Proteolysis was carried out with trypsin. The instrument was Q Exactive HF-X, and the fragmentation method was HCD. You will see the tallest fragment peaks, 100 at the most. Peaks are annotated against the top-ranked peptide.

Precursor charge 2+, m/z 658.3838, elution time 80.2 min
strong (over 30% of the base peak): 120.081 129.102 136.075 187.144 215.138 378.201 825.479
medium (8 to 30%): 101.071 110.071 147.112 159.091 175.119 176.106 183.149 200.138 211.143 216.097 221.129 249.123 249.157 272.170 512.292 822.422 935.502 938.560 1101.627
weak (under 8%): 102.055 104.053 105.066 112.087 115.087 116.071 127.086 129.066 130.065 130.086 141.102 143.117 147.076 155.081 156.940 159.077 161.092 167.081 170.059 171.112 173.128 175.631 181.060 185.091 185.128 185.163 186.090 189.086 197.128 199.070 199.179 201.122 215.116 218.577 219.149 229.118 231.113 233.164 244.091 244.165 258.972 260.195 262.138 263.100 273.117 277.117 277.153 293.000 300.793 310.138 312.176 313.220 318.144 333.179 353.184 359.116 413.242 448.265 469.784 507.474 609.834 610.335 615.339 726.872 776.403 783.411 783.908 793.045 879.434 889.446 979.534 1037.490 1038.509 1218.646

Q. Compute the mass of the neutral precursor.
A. 1314.753 Da, where the mass equals 2 times (m/z − 1.00728).

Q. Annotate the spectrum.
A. 175.119 y1 +R, 272.170 y2 +P, 615.339 y5 +LTE, 825.479 y7 +PI, 413.242 y7^2, 938.560 y8 +I, 469.784 y8^2, 1101.627 y9 +Y, 215.138 b2 +TL, 378.201 b3 +Y, 197.128 b2-18, 187.144 a2, 102.055 immonium E, 112.087 immonium R-17, 136.075 immonium Y

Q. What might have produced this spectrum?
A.
* TLYIPILTEPR [99%]

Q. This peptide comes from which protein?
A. LysM and putative peptidoglycan-binding domain-containing protein 1 (LYSMD1, Q96S90), residues 81 to 91.

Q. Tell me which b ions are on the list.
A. b2 and b3.